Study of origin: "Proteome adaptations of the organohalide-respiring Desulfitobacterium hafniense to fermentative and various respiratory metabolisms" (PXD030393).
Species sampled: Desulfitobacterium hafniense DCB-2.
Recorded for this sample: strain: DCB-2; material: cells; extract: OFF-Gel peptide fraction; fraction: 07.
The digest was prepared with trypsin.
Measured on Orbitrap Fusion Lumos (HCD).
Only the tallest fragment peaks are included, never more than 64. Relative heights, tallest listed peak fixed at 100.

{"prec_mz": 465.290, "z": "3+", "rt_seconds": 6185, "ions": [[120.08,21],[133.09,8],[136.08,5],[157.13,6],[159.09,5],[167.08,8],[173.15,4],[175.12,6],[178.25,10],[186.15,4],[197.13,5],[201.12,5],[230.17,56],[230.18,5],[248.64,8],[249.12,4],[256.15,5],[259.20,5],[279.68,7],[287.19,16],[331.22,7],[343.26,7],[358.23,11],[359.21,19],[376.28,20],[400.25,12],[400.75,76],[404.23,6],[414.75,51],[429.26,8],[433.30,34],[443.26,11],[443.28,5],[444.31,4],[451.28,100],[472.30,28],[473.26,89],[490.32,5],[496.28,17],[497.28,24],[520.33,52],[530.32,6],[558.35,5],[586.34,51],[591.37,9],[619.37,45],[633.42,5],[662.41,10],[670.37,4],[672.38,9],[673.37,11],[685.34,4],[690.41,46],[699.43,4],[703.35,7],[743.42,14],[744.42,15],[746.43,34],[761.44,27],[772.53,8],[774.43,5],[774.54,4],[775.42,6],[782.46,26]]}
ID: [TMT6plex]-ELFAALSGK[TMT6plex]
Estimated confidence: 0.99
PTMs: a TMT 6/10/11-plex tag on the N-terminus and a TMT 6/10/11-plex tag on K9; Explained intensity: 34%; Order not fixed by the main ion series: none
Assigned peaks: 120.08 immonium F, 230.17 whole tag, 331.22 a1, 359.21 b1, 376.28 y1, 433.30 y2, 444.31 a2, 472.30 b2, 520.33 y3, 591.37 a3, 619.37 b3, 633.42 y4, 662.41 a4, 690.41 b4, 761.44 b5